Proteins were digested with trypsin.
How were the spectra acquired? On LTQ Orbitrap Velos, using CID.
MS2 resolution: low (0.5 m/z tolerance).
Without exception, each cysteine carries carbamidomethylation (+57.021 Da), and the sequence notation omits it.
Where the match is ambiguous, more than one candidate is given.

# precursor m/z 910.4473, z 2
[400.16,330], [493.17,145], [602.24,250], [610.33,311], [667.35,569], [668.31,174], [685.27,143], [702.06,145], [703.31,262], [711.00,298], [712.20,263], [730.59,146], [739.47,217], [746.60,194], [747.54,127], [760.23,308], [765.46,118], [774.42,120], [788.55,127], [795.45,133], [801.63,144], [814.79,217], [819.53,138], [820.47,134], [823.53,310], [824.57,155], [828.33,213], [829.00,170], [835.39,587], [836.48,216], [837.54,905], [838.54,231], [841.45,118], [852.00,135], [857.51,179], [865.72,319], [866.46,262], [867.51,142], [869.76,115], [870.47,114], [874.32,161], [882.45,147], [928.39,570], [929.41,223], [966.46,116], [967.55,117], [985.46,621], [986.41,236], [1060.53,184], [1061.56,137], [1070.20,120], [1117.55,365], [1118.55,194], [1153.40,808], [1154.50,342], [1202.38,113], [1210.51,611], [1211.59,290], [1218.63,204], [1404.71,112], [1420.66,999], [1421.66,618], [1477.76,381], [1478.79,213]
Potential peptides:
1) SGDRGETGPAGPAGPIGPVGA (99%)
Chemical formula: C76H122N24O28; Calculated monoisotopic mass: 1818.8860 Da; Error: -3.3 ppm; Intensity explained: 69%; Backbone bonds with an ion: 11 of 20; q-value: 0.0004; Termini: one end was not made by the enzyme
Identified fragments:
400.16	y5
493.17	b11 2+
602.24	b6
610.33	y7
667.35	y8
668.31	y8 iso1
685.27	b7-H2O
703.31	b7
711.00	b16 2+
739.47	b17 2+
760.23	b8
835.39	y10
836.48	y10 iso1
837.54	b19 2+
928.39	b10
929.41	b10 iso1
985.46	b11
986.41	b11 iso1
1060.53	y13
1061.56	y13 iso1
1117.55	y14
1118.55	y14 iso1
1153.40	b13
1154.50	b13 iso1
1210.51	b14
1211.59	b14 iso1
1218.63	y15
1404.71	y17
1420.66	b16
1421.66	b16 iso1
1477.76	b17
1478.79	b17 iso1